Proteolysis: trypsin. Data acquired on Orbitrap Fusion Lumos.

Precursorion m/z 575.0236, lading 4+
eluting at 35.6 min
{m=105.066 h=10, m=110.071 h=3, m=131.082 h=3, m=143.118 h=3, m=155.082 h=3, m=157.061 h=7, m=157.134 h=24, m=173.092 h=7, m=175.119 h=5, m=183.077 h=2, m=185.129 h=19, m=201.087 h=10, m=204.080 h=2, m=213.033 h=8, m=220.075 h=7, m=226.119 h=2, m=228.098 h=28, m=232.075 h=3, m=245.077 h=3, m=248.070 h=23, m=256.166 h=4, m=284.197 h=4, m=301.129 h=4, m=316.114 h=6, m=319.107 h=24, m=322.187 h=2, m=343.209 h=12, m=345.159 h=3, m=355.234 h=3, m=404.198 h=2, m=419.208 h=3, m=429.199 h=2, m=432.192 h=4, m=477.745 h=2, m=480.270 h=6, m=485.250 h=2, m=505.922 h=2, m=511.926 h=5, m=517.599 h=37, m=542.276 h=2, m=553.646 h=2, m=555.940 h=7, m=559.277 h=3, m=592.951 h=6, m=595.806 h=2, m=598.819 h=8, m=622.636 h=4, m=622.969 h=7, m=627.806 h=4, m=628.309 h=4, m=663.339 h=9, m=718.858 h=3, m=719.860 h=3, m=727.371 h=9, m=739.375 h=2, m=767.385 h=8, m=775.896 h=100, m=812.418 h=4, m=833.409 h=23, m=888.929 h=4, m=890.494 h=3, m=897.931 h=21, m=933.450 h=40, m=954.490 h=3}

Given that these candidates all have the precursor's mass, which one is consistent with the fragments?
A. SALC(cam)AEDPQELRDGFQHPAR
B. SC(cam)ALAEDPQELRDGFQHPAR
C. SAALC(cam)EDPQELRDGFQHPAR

Choose B, SC(cam)ALAEDPQELRDGFQHPAR. Tally of matched b and y ions: 17 for A, 19 for B and 14 for C.

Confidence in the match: firm
Peak identities: 175.12 -> y1 | 343.21 -> y3 | 480.27 -> y4 | 812.42 -> y7 | 542.28 -> y9++ | 598.82 -> y10++ | 663.34 -> y11++ | 727.37 -> y12++ | 485.25 -> y12+++ | 775.90 -> y13++ | 517.60 -> y13+++ | 833.41 -> y14++ | 555.94 -> y14+++ | 897.93 -> y15++ | 933.45 -> y16++ | 622.64 -> y16+++ | 248.07 -> b2 | 319.11 -> b3 | 432.19 -> b4 | 718.86 -> y12-NH3++ | 767.39 -> y13-NH3++ | 888.93 -> y15-H2O++ | 220.08 -> a2 | 404.20 -> a4 | 157.13 -> AL-CO internal | 173.09 -> AE-CO internal | 183.08 -> AE-H2O internal | 185.13 -> AL internal | 201.09 -> AE internal | 204.08 -> C(cam)A-CO internal | 226.12 -> PQ internal | 232.08 -> C(cam)A internal | 245.08 -> ED internal | 256.17 -> ALA internal | 316.11 -> AED internal | 345.16 -> C(cam)AL internal | 429.20 -> LAED internal | 739.38 -> PQELRD internal | 110.07 -> immonium H | 622.97 -> y16+++ iso1